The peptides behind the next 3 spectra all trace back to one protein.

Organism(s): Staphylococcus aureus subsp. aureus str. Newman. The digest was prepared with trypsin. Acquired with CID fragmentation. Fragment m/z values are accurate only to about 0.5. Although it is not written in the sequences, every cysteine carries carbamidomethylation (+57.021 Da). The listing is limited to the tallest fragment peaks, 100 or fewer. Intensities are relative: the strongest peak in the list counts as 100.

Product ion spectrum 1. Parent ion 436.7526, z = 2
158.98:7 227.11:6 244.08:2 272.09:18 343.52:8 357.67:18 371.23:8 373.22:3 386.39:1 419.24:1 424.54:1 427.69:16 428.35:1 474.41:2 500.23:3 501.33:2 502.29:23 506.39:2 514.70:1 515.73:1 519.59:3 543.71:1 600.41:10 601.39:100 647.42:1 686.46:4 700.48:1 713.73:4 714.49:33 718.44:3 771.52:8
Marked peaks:
158.98,b2
272.09,b3
357.67,y6^2
371.23,b4
373.22,y3
427.69,precursor-H2O^2
500.23,b5
502.29,y4
601.39,y5
714.49,y6
718.44,b7
771.52,y7
Top candidate: TGIVEFAK(+8.01)
Estimated probability: 99%

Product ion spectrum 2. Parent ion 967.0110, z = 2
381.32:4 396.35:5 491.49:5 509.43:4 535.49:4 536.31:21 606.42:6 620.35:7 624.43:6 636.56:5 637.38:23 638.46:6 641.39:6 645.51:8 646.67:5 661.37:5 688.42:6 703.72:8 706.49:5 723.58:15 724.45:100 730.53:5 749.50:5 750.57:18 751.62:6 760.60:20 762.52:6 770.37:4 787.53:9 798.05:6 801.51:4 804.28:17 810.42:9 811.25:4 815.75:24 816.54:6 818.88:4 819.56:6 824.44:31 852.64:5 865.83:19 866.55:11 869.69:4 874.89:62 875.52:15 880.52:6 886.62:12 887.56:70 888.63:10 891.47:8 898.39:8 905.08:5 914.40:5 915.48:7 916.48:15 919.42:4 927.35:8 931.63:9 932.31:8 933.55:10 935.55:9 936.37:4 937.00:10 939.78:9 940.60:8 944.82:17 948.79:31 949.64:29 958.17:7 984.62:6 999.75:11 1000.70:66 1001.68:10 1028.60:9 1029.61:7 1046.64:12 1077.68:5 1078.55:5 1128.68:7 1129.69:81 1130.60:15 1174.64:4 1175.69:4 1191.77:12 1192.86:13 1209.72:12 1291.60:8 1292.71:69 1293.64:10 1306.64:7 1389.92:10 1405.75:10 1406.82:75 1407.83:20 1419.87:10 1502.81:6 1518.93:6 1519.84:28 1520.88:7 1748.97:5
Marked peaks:
396.35,b4-H2O
509.43,b5-H2O
536.31,y5
620.35,y6-NH3
624.43,b6-NH3
637.38,y6
638.46,y6 M+1
641.39,b6
706.49,y7-H2O
724.45,y7
760.60,y13^2
787.53,b7-NH3
824.44,y14^2
874.89,y15^2 or b16^2
887.56,y8
888.63,y8 M+1
915.48,b8-H2O
916.48,b8-NH3
931.63,y16^2
933.55,b8
958.17,precursor-H2O^2
1000.70,y9
1001.68,y9 M+1
1028.60,b9-H2O
1046.64,b9
1129.69,y10
1130.60,y10 M+1
1209.72,b10
1292.71,y11
1293.64,y11 M+1
1406.82,y12
1407.83,y12 M+1
1502.81,y13-NH3
1519.84,y13
1520.88,y13 M+1
Top candidate: ALTQLNYELYSTGGTK(+8.01)R(+10.01)
Estimated probability: 99%

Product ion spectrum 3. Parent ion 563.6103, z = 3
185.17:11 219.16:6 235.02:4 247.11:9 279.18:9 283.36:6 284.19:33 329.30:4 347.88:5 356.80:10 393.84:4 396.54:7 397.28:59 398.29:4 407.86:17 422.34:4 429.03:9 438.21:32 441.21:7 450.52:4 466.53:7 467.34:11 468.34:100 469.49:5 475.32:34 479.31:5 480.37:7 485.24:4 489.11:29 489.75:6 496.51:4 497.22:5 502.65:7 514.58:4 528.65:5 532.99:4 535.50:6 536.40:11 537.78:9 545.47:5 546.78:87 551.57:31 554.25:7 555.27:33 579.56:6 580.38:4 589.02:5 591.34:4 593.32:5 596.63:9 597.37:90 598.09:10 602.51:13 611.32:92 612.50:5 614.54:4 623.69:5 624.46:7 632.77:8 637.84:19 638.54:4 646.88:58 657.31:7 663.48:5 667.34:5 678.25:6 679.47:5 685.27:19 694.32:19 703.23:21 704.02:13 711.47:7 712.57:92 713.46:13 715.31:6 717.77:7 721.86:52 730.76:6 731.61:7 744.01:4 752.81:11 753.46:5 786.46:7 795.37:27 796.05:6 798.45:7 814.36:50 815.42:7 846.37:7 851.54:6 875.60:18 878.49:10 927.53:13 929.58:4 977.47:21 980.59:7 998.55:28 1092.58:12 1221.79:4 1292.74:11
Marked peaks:
185.17,y1
219.16,a2
247.11,b2
284.19,y2
356.80,y6^2
397.28,y3
398.29,y3 M+1
407.86,b7^2
438.21,y7^2
468.34,y4
469.49,y4 M+1
489.11,b8^2
537.78,b9-H2O^2
546.78,b9^2
589.02,y10^2
597.37,y5
602.51,b10-H2O^2
611.32,b10^2
637.84,b11-H2O^2
646.88,b11^2
667.34,b6-H2O
685.27,b6
694.32,b12-H2O^2 or y6-H2O
703.23,b12^2
712.57,y6
713.46,y6 M+1
721.86,y12^2
752.81,b13^2
795.37,y13^2
814.36,b7
815.42,b7 M+1
875.60,y7
977.47,b8
1092.58,b9
Top candidate: VFEHTAEYDEAIVR(+10.01)
Estimated probability: 99%

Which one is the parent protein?
Bifunctional purine biosynthesis protein PurH (purH, A6QFT1).

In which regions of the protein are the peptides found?
TGIVEFAK (12-19), ALTQLNYELYSTGGTKR (20-36), VFEHTAEYDEAIVR (173-186).

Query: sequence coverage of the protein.
Coverage = 39/492 residues = 8%.